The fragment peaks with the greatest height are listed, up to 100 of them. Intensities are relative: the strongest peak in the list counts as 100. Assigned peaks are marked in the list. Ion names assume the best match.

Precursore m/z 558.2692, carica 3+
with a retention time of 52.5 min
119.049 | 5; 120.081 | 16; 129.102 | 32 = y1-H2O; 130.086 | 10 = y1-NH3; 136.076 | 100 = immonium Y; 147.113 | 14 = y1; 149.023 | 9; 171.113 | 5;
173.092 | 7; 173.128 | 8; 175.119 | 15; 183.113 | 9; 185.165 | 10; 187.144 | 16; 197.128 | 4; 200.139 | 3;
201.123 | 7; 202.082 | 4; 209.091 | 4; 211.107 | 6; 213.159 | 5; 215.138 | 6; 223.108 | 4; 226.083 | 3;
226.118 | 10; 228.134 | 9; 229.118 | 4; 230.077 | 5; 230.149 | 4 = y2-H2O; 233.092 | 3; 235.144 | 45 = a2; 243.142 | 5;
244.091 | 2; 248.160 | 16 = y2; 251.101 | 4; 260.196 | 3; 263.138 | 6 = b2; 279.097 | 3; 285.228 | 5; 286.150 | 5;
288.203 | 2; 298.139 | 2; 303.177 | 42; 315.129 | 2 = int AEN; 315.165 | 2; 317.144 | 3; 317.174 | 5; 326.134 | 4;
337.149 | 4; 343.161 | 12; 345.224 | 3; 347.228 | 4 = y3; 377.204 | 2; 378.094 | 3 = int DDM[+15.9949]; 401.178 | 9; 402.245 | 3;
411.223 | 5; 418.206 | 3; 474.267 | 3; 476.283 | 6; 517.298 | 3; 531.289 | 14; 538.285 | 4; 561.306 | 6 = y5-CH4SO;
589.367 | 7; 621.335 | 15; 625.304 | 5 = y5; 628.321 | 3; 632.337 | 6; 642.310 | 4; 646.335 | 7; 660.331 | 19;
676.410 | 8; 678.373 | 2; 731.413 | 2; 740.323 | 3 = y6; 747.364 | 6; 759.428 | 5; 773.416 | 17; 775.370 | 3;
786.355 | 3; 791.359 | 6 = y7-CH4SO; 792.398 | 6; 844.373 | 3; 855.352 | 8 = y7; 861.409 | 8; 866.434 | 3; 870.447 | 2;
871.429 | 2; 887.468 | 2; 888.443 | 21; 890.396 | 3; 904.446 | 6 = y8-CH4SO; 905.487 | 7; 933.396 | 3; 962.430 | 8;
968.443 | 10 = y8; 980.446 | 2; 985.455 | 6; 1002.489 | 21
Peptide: YVAENKLDDM[+15.9949]MVTK (low, 50%); or YVAENKLDDMM[+15.9949]VTK (low, 45%)
The doubt is over which residue is modified.
Taxon: Schistosoma mansoni
Measured neutral mass: 1671.786 Da
Likely also present: INDLELDQR/2 at m/z 558.29, with y1 (175.119), b2 (228.134), y2 (303.177), b3 (343.161), y3 (418.206), y4 (531.289), y5 (660.331), y6 (773.416), y7 (888.443), y8 (1002.489)

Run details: The sample derives from Schistosoma mansoni. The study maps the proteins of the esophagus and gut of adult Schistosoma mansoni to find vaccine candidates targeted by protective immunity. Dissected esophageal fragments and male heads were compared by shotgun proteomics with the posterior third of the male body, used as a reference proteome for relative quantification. The enzyme used for digestion was trypsin.